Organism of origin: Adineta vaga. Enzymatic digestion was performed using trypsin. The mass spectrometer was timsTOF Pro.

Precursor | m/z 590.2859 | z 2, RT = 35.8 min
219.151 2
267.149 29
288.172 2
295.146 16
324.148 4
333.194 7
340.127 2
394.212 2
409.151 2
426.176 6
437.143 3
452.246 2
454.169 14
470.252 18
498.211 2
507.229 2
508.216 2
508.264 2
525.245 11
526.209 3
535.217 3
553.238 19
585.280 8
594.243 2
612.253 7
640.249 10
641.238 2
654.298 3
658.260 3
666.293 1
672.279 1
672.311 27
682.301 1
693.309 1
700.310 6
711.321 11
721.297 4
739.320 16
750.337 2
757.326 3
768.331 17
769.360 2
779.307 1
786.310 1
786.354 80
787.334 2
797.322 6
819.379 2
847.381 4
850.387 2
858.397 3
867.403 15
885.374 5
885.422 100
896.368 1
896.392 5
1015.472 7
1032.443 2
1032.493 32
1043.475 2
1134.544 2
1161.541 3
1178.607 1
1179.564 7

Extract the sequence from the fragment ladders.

The neutral mass of the precursor (m/z 590.2859, 2+) is 1178.557 Da.

y ladder as read from the C-terminus, with water plus a proton (19.018) as the base:
y2 333.194: +314.176 = a gap (could be K + W, in either order)
y3 470.252: +137.058 = H
y4 585.280: +115.028 = D
y5 672.311: +87.031 = S
y6 786.354: +114.043 = N
y7 885.422: +99.068 = V
y8 1032.493: +147.071 = F
Remaining mass between the last y ion and MH+: 147.07 = F

Stepping through the b ions from the N-terminus, beginning from a proton (1.007):
b2 295.146: +294.139 = a gap consistent with F + F
b3 394.212: +99.066 = V
b? 847.381: +453.169 = an open gap
Last b ion to whole peptide (MH+, less water): 314.17 = a gap (could be K + W, in either order)

So far the sequence reads FFVNSDH[314.176], with masses in place of the unread parts.

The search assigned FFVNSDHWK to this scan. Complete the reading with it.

WK weighs 314.174, for the gap of 314.176.
The whole peptide comes to 1178.551 Da, against 1178.557 measured.

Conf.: 99%
Marked peaks: 267.15 (a2); 295.15 (b2); 324.15 (int HW); 333.19 (y2); 340.13 (int SDH); 394.21 (b3); 454.17 (int NSDH); 470.25 (y3); 526.21 (int SDHW); 585.28 (y4); 654.30 (y5-H2O); 672.31 (y5); 786.35 (y6); 819.38 (a7); 847.38 (b7); 867.40 (y7-H2O); 885.42 (y7); 1015.47 (y8-NH3); 1032.49 (y8); 1179.56 (precursor)